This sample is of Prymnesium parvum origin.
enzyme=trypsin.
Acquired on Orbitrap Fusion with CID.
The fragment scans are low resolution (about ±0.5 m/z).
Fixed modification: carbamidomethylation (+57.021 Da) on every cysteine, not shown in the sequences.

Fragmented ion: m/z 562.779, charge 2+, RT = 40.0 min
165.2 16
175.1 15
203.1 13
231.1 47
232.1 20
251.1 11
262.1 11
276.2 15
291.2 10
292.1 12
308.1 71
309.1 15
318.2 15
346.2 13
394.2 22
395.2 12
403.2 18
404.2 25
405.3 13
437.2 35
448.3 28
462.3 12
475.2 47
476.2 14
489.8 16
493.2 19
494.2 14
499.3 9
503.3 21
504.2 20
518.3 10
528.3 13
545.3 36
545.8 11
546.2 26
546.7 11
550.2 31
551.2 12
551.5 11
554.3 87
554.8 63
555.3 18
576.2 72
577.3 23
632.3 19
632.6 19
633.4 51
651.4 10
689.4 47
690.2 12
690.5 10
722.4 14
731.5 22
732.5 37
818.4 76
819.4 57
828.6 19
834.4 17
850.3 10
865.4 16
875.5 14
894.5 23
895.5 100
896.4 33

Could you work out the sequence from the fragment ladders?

The precursor has m/z 562.779 and charge 2+, which gives a neutral mass of 1123.543 Da.

Reading from the C-terminal end, the y series starts at water plus a proton (19.018):
y1 175.1: +156.1 = R
y2 276.2: +101.1 = T
y3 404.2: +128.0 = K/Q
y4 503.3: +99.1 = V
y5 632.3: +129.0 = E
y6 731.5: +99.2 = V
y7 894.5: +163.0 = Y
From: last y ion; to: whole peptide (MH+); difference: 230.1 = a gap consistent with D + D, or E + T, or M + V

b series (read from the N-terminus; start 1.007, a proton):
b2 231.1: +230.1 = a gap consistent with D + D, or E + T, or M + V
b3 394.2: +163.1 = Y
b4 493.2: +99.0 = V

Reading, N- to C-terminus: [gap 230.1]YVEV(K/Q)TR (unresolved stretches are given as masses).

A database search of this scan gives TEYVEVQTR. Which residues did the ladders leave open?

The gap of 230.1 is TE, calculated 230.090.
The whole peptide comes to 1123.551 Da, against 1123.543 measured.

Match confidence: firm, 99%
Explained peaks:
- y(1), 175.1
- y(2), 276.2
- y(3), 404.2
- y(4), 503.3
- y(5), 632.3
- y(6), 731.5
- y(7), 894.5
- b(2), 231.1
- b(3), 394.2
- b(4), 493.2
- b(4)-H2O, 475.2
- a(2), 203.1
- prec-NH3++, 554.8
- b(4)-H2O M+1, 476.2